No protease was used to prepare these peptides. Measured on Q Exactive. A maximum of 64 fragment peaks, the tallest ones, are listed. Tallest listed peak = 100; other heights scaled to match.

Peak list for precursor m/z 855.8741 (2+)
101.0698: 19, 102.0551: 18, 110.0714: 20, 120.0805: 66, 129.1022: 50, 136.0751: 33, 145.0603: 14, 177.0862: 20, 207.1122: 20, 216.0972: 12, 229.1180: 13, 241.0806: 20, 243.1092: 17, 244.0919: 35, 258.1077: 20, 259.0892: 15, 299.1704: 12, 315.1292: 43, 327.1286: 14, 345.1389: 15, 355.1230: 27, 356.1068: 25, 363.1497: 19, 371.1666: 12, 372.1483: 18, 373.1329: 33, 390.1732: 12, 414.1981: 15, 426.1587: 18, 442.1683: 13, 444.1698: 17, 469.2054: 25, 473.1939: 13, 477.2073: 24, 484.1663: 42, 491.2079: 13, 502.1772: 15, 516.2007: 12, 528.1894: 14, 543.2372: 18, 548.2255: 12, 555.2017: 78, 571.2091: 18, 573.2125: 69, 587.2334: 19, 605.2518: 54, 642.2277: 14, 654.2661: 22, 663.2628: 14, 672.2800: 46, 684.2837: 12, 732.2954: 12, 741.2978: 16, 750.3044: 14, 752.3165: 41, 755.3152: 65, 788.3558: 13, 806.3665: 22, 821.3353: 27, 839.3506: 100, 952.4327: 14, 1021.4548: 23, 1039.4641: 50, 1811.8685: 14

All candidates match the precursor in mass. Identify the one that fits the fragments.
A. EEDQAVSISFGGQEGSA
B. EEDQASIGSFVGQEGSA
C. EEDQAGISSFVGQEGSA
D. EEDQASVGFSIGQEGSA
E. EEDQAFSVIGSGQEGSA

A

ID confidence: 0.99
Peak assignments:
101.0698,imm. Q
102.0551,a1
120.0805,imm. F
145.0603,int(GS)
177.0862,y2
216.0972,y3-18
241.0806,b2-18
243.1092,int(GGQ)
244.0919,int(DQ)
258.1077,int(QE)
259.0892,b2
299.1704,int(QAV)
315.1292,int(DQA)
345.1389,y4-18
355.1230,int(EDQ-18)
356.1068,b3-18
363.1497,y4
372.1483,int(GGQE)
373.1329,int(EDQ)
390.1732,int(FGGQ)
414.1981,int(DQAV)
444.1698,int(EDQA)
473.1939,y5-18
484.1663,b4-18
491.2079,y5
502.1772,b4
548.2255,y6
555.2017,b5-18
573.2125,b5
587.2334,y7-18
605.2518,y7
654.2661,b6-18
672.2800,b6
741.2978,b7-18
752.3165,y8
821.3353,y9-18
839.3506,y9
952.4327,y10
1021.4548,y11-18
1039.4641,y11